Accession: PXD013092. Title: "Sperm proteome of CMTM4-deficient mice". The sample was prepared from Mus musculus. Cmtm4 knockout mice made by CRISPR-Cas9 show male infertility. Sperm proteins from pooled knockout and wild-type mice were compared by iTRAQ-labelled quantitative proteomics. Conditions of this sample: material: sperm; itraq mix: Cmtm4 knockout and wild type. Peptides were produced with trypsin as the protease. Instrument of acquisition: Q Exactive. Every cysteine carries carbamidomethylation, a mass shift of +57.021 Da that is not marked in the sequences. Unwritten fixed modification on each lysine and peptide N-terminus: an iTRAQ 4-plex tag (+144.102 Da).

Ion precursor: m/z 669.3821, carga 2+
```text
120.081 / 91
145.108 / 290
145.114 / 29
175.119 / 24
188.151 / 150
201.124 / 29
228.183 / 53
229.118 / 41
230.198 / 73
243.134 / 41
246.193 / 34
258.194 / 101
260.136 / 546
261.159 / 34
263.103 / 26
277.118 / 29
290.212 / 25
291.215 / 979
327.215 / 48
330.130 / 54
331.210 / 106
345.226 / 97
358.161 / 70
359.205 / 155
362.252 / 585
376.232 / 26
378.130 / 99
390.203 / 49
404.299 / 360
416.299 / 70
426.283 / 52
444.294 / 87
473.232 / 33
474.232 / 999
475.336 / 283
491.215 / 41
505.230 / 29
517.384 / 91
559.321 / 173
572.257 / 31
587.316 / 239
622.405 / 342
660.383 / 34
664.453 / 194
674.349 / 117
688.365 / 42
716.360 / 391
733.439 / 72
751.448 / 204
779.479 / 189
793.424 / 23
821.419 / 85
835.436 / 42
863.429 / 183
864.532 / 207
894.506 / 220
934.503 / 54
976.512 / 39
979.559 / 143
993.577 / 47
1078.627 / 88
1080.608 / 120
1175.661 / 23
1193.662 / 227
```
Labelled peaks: immonium F 120.081; intact tag 145.108; DL-CO internal 201.124; DL internal 229.118; LE internal 243.134; b1 260.136; FL internal 261.159; EF internal 277.118; y1 291.215; a2 331.210; y2-NH3 345.226; DLE internal 358.161; b2 359.205; y2 362.252; y5 2+ 376.232; LEF internal 390.203; b3 474.232; y3 475.336; DLEF internal 505.230; a4 559.321; b4 587.316; y4 622.405; precursor-H2O 2+ 660.383; a5 688.365; b5 716.360; y5-H2O 733.439; y5 751.448; a6 835.436; b6 863.429; y6 864.532; b7 976.512; y7 979.559; y8 1078.627
Best hit: DVDLEFLAK (99%)
Modifications: only the fixed ones | Precursor mass error: +1.1 ppm | Matched intensity: 71% | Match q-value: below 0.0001 | Measured neutral mass: 1336.750 Da